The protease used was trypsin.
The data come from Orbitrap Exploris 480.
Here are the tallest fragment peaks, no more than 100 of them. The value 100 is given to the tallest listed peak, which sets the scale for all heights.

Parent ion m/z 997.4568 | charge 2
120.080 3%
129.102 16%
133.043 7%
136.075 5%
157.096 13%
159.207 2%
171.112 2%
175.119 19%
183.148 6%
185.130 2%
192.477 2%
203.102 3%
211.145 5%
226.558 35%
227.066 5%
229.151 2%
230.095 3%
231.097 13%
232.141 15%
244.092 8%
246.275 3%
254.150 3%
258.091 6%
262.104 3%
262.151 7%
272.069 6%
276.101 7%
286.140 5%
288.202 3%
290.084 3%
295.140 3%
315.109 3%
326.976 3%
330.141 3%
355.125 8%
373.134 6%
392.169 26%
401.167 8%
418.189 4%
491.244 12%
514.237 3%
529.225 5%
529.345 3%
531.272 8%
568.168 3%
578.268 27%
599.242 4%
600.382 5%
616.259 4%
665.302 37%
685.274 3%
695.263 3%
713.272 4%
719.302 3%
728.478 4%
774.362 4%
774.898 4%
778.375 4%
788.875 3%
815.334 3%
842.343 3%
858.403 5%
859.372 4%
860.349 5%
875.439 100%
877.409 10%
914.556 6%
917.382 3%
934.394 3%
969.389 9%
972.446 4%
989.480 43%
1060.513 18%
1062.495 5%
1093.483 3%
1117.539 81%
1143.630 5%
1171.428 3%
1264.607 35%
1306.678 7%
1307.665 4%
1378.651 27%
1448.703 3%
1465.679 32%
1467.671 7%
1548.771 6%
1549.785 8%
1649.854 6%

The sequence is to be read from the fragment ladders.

A neutral mass of 1992.899 Da follows from the precursor at m/z 997.4568 with charge 2+.

Stepping through the y ions from the C-terminus, beginning from water plus a proton (19.018):
y1 175.119: +156.101 = R
y2 232.141: +57.022 = G
y3 392.169: +160.028 = C(+57.02)
y4 491.244: +99.075 = V
y5 578.268: +87.024 = S
y6 665.302: +87.034 = S
y8 875.439: +210.137 = a gap that could be L/I + P
y9 989.480: +114.041 = N
y10 1060.513: +71.033 = A
y11 1117.539: +57.026 = G
y12 1264.607: +147.068 = F
y13 1378.651: +114.044 = N
y14 1465.679: +87.028 = S
From the final y ion to the full peptide (MH+): 528.23 = an unread stretch

b series (read from the N-terminus; start 1.007, a proton):
b 157.096: +156.089 = a gap that could be R, or G + V
b 286.140: +129.044 = E
b 401.167: +115.027 = D
b 529.225: +128.058 = Q
b 616.259: +87.034 = S
b 934.394: +318.135 = an unread stretch

From these steps alone: [156.089]EDQSNFGAN[210.137]SSVC[+57.0215]GR.

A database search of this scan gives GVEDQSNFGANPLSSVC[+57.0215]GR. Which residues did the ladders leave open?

156.089 = GV (calculated 156.090)
210.137 = PL (calculated 210.137)
The whole peptide comes to 1992.896 Da, against 1992.899 measured.

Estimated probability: 0.99
Labelled peaks: {"y1": 175.12, "y2": 232.14, "y3": 392.17, "y4": 491.24, "y5": 578.27, "y6": 665.30, "y8": 875.44, "y9": 989.48, "y10": 1060.51, "y11": 1117.54, "y12": 1264.61, "y13": 1378.65, "y14": 1465.68, "b2": 157.10, "b3": 286.14, "b4": 401.17, "b5": 529.23, "b6": 616.26, "b9": 934.39, "y8-NH3": 858.40, "y9-NH3": 972.45, "b7-NH3": 713.27, "b8-NH3": 860.35, "a2": 129.10, "internal-PL-CO": 183.15, "internal-PL": 211.15, "internal-DQ": 244.09, "internal-QSN": 330.14, "internal-EDQ-H2O": 355.13, "internal-EDQ": 373.13, "immonium F": 120.08, "immonium C(cam)": 133.04}